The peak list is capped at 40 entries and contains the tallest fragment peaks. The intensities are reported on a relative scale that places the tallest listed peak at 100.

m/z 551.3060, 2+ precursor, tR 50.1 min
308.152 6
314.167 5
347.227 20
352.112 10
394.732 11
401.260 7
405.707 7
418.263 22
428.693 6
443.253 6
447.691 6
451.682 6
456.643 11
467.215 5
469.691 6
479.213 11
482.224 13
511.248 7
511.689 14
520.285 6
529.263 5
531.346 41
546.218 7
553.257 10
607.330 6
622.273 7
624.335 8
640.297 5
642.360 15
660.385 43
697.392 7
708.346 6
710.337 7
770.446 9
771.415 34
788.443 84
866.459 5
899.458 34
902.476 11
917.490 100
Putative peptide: ALEQELASLK
Probability correct: 0.99
Lower-ranked matches: n/a
PTMs: none; Monoisotopic mass: 1100.6077 Da; Precursor error: -9.3 ppm; Cleavages seen: 6 of 9; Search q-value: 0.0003; Neutral mass: 1100.597 Da; Order not fixed by the main ion series: A1-L2, S8-K10
What each peak is: 314.167 b(3), 347.227 y(3), 394.732 y(7)²⁺, 418.263 y(4), 531.346 y(5), 553.257 b(5)-H2O, 660.385 y(6), 770.446 y(7)-H2O, 771.415 y(7)-NH3, 788.443 y(7), 917.490 y(8)

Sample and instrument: Cleavage enzyme: trypsin. Recorded on timsTOF Pro.